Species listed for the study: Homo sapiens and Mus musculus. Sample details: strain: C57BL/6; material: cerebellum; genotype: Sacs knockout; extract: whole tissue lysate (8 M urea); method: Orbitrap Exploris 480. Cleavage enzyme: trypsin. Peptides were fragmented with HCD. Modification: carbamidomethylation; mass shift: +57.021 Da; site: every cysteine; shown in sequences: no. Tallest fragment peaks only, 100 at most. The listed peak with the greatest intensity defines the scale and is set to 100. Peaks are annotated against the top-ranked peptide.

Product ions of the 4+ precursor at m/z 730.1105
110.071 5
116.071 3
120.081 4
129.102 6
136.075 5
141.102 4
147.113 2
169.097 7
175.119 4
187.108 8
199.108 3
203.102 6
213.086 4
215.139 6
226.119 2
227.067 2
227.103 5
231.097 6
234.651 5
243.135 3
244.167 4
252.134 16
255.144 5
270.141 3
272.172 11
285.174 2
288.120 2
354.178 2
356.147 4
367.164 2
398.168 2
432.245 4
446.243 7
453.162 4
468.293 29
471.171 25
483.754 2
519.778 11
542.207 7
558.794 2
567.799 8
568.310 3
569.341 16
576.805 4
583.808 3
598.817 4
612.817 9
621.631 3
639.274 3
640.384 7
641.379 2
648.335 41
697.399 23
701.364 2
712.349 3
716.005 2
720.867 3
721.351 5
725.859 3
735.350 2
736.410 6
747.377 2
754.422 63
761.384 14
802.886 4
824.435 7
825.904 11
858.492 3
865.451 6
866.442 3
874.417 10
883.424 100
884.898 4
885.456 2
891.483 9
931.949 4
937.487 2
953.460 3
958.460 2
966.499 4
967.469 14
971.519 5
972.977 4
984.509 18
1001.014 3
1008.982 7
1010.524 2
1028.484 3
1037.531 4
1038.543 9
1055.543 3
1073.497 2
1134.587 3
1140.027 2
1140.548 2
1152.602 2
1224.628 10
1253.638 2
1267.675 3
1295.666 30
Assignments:
y1	175.119
y2	272.172
y4	468.293
y4²⁺	234.651
y5	569.341
y5²⁺	285.174
y6	640.384
y7	697.399
y10	984.509
y11	1055.543
y12	1152.602
y12²⁺	576.805
y21²⁺	1140.027
b6	754.422
b7	891.483
b7²⁺	446.243
b8	1038.543
b8²⁺	519.778
b9	1224.628
b9²⁺	612.817
b10	1295.666
b10²⁺	648.335
b12²⁺	761.384
b13²⁺	825.904
b14²⁺	883.424
b15²⁺	931.949
b15³⁺	621.631
b16²⁺	967.469
y2-NH3	255.144
y9-H2O	865.451
y9-NH3	866.442
y10-H2O	966.499
y10-H2O²⁺	483.754
y11-H2O	1037.531
y12-H2O	1134.587
y12-H2O²⁺	567.799
y16-H2O²⁺	802.886
b6-H2O	736.410
b14-H2O²⁺	874.417
b16-H2O²⁺	958.460
b17-H2O²⁺	1008.982
b18-H2O²⁺	1073.497
a10	1267.675
precursor-NH3⁴⁺	725.859
AP-CO internal	141.102
AP internal	169.097
TP internal	199.108
TE-CO internal	203.102
DP internal	213.086
PE internal	227.103
TE internal	231.097
TEG internal	288.120
PEE internal	356.147
PEED internal	471.171
Imm-H	110.071
Imm-F	120.081
Possible peptides:
1) RLIQQDHFWAPEEDPATEGGATPVPR, 0.99
Mods: none | Chemical formula: C129H193N37O41 | Calculated mass: 2916.4155 Da | Intensity explained: 80% | Bonds covered: 17 of 25 | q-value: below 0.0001 | Protein match: Capping protein, Arp2/3 and myosin-I linker protein 2 (Carmil2, Q3V3V9) | Position in protein: 955-980 | Taxon: Mus musculus | Neutral mass: 2916.413 Da